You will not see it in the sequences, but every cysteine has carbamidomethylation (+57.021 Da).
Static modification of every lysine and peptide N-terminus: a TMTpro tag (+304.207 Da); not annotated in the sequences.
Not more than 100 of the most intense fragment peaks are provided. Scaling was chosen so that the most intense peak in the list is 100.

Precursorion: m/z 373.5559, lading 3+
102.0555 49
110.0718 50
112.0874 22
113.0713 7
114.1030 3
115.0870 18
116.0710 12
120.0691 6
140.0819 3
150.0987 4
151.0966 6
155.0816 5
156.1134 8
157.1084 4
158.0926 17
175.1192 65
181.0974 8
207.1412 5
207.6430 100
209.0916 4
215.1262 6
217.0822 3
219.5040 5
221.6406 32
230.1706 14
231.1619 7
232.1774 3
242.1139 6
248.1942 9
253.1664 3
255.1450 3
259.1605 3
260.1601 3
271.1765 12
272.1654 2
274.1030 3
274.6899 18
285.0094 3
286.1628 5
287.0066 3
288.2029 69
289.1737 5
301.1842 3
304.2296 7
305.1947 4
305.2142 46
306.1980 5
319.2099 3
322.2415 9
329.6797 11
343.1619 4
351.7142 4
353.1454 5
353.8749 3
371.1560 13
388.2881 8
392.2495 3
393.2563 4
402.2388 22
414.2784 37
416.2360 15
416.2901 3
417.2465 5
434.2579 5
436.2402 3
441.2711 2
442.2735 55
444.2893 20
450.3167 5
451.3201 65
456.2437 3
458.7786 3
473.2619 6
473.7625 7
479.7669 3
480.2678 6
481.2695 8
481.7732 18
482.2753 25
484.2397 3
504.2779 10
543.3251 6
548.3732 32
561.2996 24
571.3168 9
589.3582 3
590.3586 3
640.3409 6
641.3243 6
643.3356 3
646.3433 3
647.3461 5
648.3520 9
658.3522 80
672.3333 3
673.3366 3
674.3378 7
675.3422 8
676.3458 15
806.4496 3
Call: RPGSEIR
Certainty: very likely, 90%
Mods: only the fixed ones; Formula: C41[13C]7H84N14[15N]2O14; Theoretical neutral mass: 1117.6528 Da; Mass error: -6.2 ppm; Bond coverage: 6 of 6; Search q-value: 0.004; Organism: Arabidopsis thaliana
Assigned peaks: y1 = 175.12 | y2 = 288.20 | y3 = 417.25 | y4 = 504.28 | y5 = 561.30 | y6 = 658.35 | y6^2 = 329.68 | b1^2 = 231.16 | b4^2 = 351.71 | b5^2 = 416.24 | y1-H2O = 157.11 | y1-NH3 = 158.09 | y2-NH3 = 271.18 | y6-H2O = 640.34 | y6-NH3 = 641.32 | internal-PGS = 242.11 | internal-GSE = 274.10 | internal-PGSE = 371.16 | internal-PGSEI = 484.24 | immonium E = 102.06 | immonium R-NH3 = 112.09 | cleaved tag = 305.21

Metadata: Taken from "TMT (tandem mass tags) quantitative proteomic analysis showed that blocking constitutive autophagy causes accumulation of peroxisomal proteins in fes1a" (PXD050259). The analysed material came from Arabidopsis thaliana. Sample conditions: material: seedlings; medium: MS solid medium. The digesting enzyme was trypsin. Spectra were recorded on Q Exactive HF using HCD fragmentation.